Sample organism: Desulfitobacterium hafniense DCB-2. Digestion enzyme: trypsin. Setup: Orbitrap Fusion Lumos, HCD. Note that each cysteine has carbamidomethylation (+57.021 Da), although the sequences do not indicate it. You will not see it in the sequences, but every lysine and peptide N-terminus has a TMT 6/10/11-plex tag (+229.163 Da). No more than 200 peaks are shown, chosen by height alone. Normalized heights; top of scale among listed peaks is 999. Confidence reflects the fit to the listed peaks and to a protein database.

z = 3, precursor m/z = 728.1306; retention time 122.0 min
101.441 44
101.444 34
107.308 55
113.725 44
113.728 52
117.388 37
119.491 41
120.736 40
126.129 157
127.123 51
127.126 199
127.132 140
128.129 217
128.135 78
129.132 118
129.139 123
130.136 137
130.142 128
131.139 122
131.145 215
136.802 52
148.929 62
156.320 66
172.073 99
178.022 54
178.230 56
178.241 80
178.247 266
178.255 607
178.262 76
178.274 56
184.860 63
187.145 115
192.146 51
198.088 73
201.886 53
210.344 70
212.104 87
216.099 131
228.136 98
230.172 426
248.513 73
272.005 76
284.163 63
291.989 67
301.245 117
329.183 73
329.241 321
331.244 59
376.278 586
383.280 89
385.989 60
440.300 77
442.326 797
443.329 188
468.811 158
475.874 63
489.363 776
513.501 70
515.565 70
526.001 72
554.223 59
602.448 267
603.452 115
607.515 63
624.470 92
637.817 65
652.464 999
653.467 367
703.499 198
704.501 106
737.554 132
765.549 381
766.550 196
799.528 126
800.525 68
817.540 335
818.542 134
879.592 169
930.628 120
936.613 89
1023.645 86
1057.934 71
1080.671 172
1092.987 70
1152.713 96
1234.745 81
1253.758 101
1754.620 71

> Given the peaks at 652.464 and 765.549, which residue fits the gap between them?
The separation is 113.085, consistent with leucine or isoleucine (L/I) at residue mass 113.084.

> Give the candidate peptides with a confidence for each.
  VLPLINGSGATLNTLLK	0.99

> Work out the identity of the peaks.
| m/z | ion |
|---|---|
| 126.129 | reporter |
| 127.123 | reporter |
| 127.126 | reporter |
| 127.132 | reporter |
| 128.129 | reporter |
| 128.135 | reporter |
| 129.132 | reporter |
| 129.139 | reporter |
| 130.136 | reporter |
| 130.142 | reporter |
| 131.139 | reporter |
| 131.145 | reporter |
| 172.073 | int NG |
| 198.088 | int NT-H2O |
| 216.099 | int NT |
| 228.136 | int IN |
| 230.172 | intact tag |
| 301.245 | a1 |
| 329.183 | int TLN |
| 329.241 | b1 |
| 376.278 | y1 |
| 442.326 | b2 |
| 443.329 | b2+i |
| 489.363 | y2 |
| 602.448 | y3 |
| 603.452 | y3+i |
| 624.470 | a4 |
| 652.464 | b4 |
| 653.467 | b4+i |
| 703.499 | y4 |
| 704.501 | y4+i |
| 737.554 | a5 |
| 765.549 | b5 |
| 766.550 | b5+i |
| 799.528 | y5-H2O |
| 800.525 | y5-H2O+i |
| 817.540 | y5 |
| 818.542 | y5+i |
| 879.592 | b6 |
| 930.628 | y6 |
| 936.613 | b7 |
| 1023.645 | b8 |
| 1080.671 | b9 |
| 1234.745 | b11-H2O |

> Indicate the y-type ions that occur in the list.
y1, y2, y3, y4, y5 and y6.

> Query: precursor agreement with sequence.
Referenced to the computed m/z of 728.1240, the error is +9.0 ppm.

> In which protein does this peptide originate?
Glycoside hydrolase family 18 (Dhaf_4489, B8FWJ2), residues 415 to 431.

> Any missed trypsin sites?
No missed sites.